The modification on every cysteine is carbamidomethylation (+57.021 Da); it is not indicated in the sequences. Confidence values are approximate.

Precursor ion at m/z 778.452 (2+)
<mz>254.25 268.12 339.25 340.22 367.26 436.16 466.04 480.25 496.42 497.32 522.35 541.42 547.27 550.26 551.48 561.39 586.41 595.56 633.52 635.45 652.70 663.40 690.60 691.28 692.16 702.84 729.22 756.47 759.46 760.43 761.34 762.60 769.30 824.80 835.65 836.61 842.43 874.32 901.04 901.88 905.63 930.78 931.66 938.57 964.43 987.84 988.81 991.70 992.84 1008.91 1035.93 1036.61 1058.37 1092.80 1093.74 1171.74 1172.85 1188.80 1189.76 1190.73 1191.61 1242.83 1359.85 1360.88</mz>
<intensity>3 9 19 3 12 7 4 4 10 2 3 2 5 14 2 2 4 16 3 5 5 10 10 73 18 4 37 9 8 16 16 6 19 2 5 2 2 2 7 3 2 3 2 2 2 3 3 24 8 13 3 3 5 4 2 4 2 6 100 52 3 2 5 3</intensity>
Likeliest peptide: VPGLPTPIENMILR[Label:13C(6)], very strong, 99%
Elemental formula: C64[13C]6H120N18O19S
Monoisotopic mass: 1554.8899 Da
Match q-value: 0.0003
Organism: Homo sapiens
Fragment ions:
| m/z | ion |
|---|---|
| 254.25 | b3+ |
| 339.25 | a4+ |
| 367.26 | b4+ |
| 496.42 | y8++ |
| 595.56 | y10++ |
| 635.45 | y5-NH3+ |
| 729.22 | y13++ |
| 769.30 | precursor-H2O++ |
| 991.70 | y8+ |
| 992.84 | y8+ 13C |
| 1092.80 | y9+ |
| 1093.74 | y9+ 13C |
| 1171.74 | y10-H2O+ |
| 1189.76 | y10+ |
| 1190.73 | y10+ 13C |
| 1359.85 | y12+ |
| 1360.88 | y12+ 13C |

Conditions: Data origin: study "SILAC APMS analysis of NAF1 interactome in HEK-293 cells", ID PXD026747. The sample is from Homo sapiens. Conditions of this sample: strain: Flp-In T-REx 293; material: cells; time: 3 h induction. Protein cleavage by trypsin. The spectra were recorded on LTQ Orbitrap Elite. Low-resolution MS/MS; allow 0.5 m/z on fragment masses.